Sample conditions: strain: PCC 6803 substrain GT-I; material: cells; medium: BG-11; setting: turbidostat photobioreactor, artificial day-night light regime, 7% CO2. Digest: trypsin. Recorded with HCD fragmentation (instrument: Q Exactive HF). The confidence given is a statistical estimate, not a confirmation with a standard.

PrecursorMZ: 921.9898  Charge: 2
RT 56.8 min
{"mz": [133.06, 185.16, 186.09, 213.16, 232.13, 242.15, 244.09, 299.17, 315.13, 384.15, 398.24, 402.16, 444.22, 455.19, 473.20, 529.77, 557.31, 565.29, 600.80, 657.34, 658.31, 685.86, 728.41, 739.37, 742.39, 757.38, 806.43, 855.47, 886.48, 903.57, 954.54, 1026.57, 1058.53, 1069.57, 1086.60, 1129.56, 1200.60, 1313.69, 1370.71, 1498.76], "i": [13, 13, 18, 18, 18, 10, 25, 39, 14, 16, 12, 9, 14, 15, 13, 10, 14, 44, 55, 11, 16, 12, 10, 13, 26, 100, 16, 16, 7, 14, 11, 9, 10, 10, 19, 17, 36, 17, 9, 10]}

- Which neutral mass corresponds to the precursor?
  1841.965 Da = 2 × (m/z − 1.00728).

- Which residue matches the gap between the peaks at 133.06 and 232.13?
  A gap of 99.07 fits valine (V), residue mass 99.07.

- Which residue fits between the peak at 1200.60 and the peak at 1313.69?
  Peak-to-peak difference 113.09; matches leucine or isoleucine (L/I), residue mass 113.08.

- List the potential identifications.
  DGAASAGKVPGFAALGQIVN
Estimated confidence: very high, 99%

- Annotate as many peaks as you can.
  y1 = 133.06 | int(IV-CO) = 185.16 | int(GQ) = 186.09 | int(IV) = 213.16 | y2 = 232.13 | int(QI) = 242.15 | b3 = 244.09 | int(LGQ) = 299.17 | b4 = 315.13 | b5-H2O = 384.15 | int(GQIV) = 398.24 | b5 = 402.16 | int(PGFAA) = 444.22 | b6-H2O = 455.19 | b6 = 473.20 | b12^2 = 529.77 | int(PGFAAL) = 557.31 | b13^2 = 565.29 | b14^2 = 600.80 | b15^2 = 657.34 | b8 = 658.31 | b16^2 = 685.86 | b9-H2O = 739.37 | b9 = 757.38 | b18^2 = 806.43 | y19-H2O^2 = 855.47 | b12 = 1058.53 | y11-NH3 = 1069.57 | y11 = 1086.60 | b13 = 1129.56 | b14 = 1200.60 | b15 = 1313.69 | b16 = 1370.71 | b17 = 1498.76

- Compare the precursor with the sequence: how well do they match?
  The m/z should be 921.9891 in theory, so the error is +0.8 ppm.

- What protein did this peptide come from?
  UPF0367 protein ssl1972 (ssl1972, P72925), residues 72 to 91.

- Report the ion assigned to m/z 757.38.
  You are looking at b9 at m/z 757.38, which corresponds to the first 9 residues (DGAASAGKV), charge 1+.